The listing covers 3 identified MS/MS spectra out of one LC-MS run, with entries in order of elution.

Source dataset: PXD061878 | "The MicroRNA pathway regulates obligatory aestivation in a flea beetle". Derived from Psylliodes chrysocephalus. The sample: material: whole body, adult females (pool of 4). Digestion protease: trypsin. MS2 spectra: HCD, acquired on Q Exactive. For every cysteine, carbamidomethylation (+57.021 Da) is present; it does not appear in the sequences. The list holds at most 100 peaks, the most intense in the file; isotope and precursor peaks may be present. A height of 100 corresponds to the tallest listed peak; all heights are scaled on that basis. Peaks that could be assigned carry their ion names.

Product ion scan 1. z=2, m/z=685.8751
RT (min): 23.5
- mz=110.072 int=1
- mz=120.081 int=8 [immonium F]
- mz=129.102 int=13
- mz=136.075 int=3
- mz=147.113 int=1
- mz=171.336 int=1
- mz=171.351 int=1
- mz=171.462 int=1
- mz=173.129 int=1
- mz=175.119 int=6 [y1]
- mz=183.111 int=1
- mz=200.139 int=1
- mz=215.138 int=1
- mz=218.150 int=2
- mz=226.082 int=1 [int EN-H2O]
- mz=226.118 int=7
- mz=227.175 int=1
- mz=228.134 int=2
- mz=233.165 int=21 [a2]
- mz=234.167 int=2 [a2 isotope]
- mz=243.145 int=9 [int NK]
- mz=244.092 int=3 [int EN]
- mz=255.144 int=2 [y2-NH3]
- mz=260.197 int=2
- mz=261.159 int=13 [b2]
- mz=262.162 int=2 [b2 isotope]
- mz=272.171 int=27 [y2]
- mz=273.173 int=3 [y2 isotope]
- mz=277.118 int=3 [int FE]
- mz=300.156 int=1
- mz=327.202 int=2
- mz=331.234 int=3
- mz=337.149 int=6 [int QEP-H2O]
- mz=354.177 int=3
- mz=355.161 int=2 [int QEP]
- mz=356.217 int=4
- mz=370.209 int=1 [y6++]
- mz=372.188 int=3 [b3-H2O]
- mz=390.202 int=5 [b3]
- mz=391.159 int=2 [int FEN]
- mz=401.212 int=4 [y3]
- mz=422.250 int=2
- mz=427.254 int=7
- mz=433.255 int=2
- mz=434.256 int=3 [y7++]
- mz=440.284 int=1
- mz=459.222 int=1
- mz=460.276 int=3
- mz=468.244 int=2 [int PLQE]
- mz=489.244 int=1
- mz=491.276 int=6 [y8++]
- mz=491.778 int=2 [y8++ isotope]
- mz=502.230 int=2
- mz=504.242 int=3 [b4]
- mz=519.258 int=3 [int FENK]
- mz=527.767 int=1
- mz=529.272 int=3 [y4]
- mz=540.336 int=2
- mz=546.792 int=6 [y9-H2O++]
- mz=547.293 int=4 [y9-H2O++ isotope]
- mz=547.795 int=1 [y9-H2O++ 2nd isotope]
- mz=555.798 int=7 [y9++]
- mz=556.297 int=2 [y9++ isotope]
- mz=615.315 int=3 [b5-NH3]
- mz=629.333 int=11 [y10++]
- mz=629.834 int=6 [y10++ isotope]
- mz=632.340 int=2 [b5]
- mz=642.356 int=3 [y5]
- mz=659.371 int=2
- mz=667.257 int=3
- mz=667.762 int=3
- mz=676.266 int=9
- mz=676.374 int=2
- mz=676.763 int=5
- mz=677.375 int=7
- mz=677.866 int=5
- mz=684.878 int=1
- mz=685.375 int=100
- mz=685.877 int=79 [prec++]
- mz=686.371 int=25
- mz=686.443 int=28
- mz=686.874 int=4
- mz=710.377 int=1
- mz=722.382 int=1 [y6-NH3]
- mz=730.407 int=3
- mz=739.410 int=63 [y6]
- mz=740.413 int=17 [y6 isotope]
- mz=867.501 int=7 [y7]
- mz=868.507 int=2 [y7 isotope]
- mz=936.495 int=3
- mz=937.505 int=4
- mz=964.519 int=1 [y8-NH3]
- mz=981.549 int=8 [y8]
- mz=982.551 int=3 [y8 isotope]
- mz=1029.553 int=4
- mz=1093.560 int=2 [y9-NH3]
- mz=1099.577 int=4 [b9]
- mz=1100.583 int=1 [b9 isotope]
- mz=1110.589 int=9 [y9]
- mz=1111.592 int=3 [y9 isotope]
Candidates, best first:
1. LFENKPLQEPR	high
Calculated monoisotopic mass: 1369.7354 Da

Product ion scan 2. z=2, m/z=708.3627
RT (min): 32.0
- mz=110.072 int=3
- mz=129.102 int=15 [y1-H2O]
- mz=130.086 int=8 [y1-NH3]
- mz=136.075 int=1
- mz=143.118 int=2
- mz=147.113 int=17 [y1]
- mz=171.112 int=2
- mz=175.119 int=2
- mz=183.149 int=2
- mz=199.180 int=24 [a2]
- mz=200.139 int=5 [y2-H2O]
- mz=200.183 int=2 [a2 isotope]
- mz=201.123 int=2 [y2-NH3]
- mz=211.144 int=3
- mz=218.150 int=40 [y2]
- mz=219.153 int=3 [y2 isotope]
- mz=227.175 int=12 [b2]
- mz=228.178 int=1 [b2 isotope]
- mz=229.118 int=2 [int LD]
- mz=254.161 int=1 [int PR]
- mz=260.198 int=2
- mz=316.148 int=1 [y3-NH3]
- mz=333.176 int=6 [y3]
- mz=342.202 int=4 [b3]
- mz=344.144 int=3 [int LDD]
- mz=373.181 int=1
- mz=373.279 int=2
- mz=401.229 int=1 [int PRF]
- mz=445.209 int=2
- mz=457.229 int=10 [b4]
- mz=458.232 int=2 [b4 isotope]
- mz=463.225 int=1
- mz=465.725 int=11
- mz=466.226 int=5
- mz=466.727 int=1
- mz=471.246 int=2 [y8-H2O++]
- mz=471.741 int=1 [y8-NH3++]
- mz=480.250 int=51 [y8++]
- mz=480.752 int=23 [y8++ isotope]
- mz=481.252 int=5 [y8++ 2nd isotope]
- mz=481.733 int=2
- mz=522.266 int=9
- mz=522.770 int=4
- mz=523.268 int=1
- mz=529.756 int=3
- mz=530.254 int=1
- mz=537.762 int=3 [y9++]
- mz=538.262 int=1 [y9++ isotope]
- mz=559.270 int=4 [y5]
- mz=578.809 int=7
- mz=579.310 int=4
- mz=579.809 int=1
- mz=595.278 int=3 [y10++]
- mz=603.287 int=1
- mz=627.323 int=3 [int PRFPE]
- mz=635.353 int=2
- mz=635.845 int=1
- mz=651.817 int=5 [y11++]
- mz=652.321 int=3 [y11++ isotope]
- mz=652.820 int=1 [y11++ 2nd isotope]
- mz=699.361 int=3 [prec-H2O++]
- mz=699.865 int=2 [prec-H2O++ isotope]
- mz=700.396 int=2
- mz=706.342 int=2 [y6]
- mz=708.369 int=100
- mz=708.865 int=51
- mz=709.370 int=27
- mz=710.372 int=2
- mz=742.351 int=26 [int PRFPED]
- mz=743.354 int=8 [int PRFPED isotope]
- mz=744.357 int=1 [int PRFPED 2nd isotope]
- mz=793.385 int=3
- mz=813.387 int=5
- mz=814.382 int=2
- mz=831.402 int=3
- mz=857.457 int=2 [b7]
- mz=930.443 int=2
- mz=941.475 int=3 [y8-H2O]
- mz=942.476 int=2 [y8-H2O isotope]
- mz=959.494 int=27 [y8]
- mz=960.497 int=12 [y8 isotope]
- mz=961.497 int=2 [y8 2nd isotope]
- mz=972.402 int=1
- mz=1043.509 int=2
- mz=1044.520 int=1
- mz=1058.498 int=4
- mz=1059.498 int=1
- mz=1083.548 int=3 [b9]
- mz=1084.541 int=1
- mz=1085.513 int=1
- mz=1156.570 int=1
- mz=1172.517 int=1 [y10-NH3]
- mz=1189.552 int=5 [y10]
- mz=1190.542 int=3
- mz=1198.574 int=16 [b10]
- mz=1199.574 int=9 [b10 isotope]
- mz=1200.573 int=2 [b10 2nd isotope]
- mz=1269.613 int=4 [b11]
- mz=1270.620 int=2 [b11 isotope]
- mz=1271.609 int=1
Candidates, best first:
1. LLDDPRFPEDAK	high
Calculated monoisotopic mass: 1414.7092 Da

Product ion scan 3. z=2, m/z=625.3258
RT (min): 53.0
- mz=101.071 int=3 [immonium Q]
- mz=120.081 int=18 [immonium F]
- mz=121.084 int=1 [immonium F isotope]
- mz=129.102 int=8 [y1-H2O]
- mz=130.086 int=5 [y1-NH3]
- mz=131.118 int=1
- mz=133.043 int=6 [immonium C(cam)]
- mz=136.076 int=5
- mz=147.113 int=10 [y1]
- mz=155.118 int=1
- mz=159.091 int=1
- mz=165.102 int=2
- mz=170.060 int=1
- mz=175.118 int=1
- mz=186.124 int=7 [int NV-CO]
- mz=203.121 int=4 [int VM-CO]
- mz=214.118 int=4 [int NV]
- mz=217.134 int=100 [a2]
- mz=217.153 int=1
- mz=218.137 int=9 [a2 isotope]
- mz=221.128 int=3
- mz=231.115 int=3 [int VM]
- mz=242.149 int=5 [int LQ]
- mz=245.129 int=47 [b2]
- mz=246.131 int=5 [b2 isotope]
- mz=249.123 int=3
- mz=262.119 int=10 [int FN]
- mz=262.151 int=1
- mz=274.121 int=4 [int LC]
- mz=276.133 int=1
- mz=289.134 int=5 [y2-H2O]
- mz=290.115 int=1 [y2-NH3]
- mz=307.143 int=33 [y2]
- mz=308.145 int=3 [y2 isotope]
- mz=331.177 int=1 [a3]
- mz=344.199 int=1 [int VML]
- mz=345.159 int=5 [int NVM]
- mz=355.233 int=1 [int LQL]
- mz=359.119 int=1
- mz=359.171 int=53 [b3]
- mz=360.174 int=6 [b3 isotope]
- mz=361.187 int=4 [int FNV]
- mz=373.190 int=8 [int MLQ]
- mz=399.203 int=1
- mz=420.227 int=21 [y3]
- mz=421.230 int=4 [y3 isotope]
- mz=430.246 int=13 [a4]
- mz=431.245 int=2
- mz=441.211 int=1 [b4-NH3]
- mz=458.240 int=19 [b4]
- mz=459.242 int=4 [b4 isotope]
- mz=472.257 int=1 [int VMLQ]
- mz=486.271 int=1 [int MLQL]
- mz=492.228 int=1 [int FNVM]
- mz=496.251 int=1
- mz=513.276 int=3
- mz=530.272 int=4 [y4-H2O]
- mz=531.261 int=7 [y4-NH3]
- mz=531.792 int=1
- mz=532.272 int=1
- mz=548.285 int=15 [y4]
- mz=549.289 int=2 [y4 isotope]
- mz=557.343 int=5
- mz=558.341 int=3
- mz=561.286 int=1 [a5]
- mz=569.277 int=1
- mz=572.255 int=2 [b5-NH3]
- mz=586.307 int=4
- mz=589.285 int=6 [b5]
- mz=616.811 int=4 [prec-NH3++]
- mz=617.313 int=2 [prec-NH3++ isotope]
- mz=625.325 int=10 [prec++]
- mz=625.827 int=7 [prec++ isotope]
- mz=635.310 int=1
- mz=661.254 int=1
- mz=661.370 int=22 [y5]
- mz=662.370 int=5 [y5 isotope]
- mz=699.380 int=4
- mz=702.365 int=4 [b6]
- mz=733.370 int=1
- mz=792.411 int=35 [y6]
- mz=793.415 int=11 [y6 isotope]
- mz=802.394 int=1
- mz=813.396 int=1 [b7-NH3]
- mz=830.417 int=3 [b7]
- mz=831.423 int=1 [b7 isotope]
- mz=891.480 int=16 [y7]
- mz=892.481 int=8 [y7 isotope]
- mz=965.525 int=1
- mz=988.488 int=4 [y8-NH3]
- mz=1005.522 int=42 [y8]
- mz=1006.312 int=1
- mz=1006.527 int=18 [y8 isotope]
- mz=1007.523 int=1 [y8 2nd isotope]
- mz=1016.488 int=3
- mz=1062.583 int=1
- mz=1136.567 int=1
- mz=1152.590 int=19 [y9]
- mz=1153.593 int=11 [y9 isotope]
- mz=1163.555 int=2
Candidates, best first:
1. PFNVMLQLCK	high
Calculated monoisotopic mass: 1248.6359 Da